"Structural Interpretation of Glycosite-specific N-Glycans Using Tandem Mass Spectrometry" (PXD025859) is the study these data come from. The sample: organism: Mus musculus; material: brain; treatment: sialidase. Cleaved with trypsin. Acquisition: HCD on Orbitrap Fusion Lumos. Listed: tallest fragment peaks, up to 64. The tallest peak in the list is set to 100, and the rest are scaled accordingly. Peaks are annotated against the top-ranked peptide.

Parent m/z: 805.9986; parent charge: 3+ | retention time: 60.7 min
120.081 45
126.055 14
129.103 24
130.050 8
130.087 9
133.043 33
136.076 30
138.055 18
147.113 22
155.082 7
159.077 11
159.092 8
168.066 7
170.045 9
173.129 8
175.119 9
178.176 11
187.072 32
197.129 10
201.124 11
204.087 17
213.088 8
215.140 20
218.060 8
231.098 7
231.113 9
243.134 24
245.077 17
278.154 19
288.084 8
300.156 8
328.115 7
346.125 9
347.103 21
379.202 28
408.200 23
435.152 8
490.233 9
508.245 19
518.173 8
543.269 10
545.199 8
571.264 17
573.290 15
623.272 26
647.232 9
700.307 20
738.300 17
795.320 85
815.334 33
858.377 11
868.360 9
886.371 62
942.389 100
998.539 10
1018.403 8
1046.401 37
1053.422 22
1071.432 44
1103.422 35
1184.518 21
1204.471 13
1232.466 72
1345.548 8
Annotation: 942.389 y8, 795.320 y7, 1232.466 b12, 886.371 b9, 120.081 imm(F), 1071.432 y9, 1046.401 b10, 1103.422 b11, 133.043 imm(C(cam)), 815.334 b8, 187.072 DA internal, 136.076 imm(Y), 379.202 y3, 623.272 y5, 129.103 y1-H2O, 243.134 EL internal, 408.200 b5, 1053.422 y9-H2O, 147.113 y1, 1184.518 y10, 347.103 DAC[Carbamidomethyl] internal, 215.140 EL-CO internal, 700.307 b7, 278.154 y2, 508.245 y4, 571.264 b6, 245.077 ED internal, 738.300 y6, 1204.471 a12, 159.077 DA-CO internal, 858.377 a9, 543.269 a6, 130.087 y1-NH3, 490.233 y4-H2O, 346.125 DET internal, 868.360 b9-H2O, 1018.403 a10, 435.152 FGDD internal, 545.199 HYED internal, 213.088 ET-H2O internal, 1345.548 b13, 218.060 C[Carbamidomethyl]G internal, 300.156 GEL internal, 288.084 GDD internal, 231.098 ET internal, 328.115 DET-H2O internal
Candidates, best first:
1. GGGVHYEDAC[Carbamidomethyl]GELEFGDDETMK | 99%
Mods: carbamidomethylation on C10
Elemental formula: C100H146N26O40S2
Theoretical neutral mass: 2414.9631 Da
Precursor error: +4.5 ppm
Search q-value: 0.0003
Measured neutral mass: 2414.974 Da
Order taken from the database: G1-H5